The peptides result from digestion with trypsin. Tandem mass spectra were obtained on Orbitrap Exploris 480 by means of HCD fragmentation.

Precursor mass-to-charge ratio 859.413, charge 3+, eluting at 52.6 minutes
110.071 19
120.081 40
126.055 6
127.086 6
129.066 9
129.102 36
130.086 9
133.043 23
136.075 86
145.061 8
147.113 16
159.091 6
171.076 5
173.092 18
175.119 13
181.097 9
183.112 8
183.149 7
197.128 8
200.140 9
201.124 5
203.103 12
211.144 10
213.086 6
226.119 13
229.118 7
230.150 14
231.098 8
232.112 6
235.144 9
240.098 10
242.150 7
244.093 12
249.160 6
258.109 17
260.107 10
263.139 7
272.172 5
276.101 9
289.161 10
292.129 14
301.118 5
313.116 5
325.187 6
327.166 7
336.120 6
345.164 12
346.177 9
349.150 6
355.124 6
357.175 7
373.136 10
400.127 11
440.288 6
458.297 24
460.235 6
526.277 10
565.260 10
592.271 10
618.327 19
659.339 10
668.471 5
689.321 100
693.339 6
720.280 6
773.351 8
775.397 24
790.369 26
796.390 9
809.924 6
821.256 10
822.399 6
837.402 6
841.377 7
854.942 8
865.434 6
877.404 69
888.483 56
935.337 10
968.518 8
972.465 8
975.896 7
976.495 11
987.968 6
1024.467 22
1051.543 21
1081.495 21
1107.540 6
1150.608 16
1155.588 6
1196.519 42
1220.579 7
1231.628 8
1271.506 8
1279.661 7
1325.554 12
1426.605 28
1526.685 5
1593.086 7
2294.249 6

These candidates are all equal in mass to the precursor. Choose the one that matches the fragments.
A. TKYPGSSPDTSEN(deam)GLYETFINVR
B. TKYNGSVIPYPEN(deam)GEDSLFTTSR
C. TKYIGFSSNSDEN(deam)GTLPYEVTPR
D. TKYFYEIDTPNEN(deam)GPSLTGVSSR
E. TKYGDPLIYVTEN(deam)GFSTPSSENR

Which one? E, TKYGDPLIYVTEN(deam)GFSTPSSENR.

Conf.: 99%
Peak identities: 689.321 y6 | 136.075 immonium Y | 877.404 y8 | 888.483 b8 | 1196.519 y11 | 120.081 immonium F | 1426.605 y13 | 790.369 y7 | 775.397 b7 | 1024.467 y9 | 1081.495 y10 | 1051.543 b9 | 1150.608 b10 | 292.129 int(GFS) | 230.150 b2 | 175.119 y1 | 345.164 y6++ | 203.103 int(TE-CO) | 244.093 int(EN) | 1325.554 y12 | 211.144 int(PL) | 526.277 b9++ | 565.260 b5 | 289.161 y2 | 592.271 y5 | 235.144 int(YV-CO) | 773.351 y7-NH3 | 183.112 int(VT-H2O) | 231.098 int(TE) | 263.139 int(YV) | 183.149 int(PL-CO) | 336.120 int(YGD) | 213.086 int(DP) | 201.124 int(VT)